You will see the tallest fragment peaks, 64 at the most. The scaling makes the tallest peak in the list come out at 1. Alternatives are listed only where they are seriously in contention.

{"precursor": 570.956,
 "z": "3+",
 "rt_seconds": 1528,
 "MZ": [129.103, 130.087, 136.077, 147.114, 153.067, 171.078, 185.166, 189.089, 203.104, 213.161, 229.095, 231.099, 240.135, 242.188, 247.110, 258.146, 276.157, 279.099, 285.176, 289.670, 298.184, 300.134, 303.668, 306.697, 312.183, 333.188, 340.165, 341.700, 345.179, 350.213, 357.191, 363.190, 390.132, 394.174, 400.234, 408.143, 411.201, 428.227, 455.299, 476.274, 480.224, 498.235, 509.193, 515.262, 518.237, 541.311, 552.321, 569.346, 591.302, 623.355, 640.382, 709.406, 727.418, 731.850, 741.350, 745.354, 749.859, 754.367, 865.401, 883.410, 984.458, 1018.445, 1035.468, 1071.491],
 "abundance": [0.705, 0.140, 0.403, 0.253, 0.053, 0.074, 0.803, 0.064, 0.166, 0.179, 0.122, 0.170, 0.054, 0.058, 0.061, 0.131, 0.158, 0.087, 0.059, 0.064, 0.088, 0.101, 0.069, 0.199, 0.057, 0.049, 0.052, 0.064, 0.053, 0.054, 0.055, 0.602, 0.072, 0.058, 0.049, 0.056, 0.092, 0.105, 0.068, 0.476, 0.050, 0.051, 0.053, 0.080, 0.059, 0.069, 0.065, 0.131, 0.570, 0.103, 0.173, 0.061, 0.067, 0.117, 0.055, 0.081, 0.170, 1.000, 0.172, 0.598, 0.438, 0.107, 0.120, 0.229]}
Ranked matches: {"VIKNNASTEYDLSEK": "near certain, 99%"}
Mods: none
Formula: C73H119N19O28
Theoretical neutral mass: 1709.8472 Da
Intensity explained: 84%
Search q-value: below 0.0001
From protein: 60S ribosomal protein L3 (LOC113506956, A0A7E5WYP5)
Location: 298-312
Taxon: Trichoplusia ni
Stretches of unproven order: V1-I2, K3-N4
Interpreted peaks: 129.103 y1-H2O | 130.087 y1-NH3 | 136.077 imm(Y) | 147.114 y1 | 171.078 internal ST-H2O | 185.166 a2 | 189.089 internal ST | 203.104 internal TE-CO | 213.161 b2 | 229.095 internal NN | 231.099 internal TE | 242.188 internal IK | 258.146 y2-H2O | 276.157 y2 | 279.099 internal YD | 285.176 b5²⁺ | 300.134 internal NNA | 312.183 b6-NH3²⁺ | 345.179 y3-H2O | 357.191 internal KNN | 363.190 y3 | 390.132 internal EYD-H2O | 408.143 internal EYD | 428.227 internal KNNA | 455.299 b4 | 476.274 y4 | 509.193 internal TEYD | 552.321 b5-NH3 | 569.346 b5 | 591.302 y5 | 623.355 b6-NH3 | 640.382 b6 | 709.406 b7-H2O | 727.418 b7 | 741.350 y13-NH3²⁺ | 749.859 y13²⁺ | 754.367 y6 | 865.401 y7-H2O | 883.410 y7 | 984.458 y8 | 1071.491 y9

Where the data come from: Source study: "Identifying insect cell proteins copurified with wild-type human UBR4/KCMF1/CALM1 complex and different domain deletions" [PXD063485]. Species sampled: Trichoplusia ni. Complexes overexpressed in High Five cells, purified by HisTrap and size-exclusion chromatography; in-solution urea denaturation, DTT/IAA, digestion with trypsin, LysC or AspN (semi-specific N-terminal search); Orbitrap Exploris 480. The sample: strain: High Five cells; material: purified recombinant human UBR4/KCMF1/CALM1 complex with copurified insect proteins; extract: HisTrap affinity and size-exclusion purification. Digestion enzyme: trypsin. MS instrument: Orbitrap Exploris 480 | fragmentation: HCD.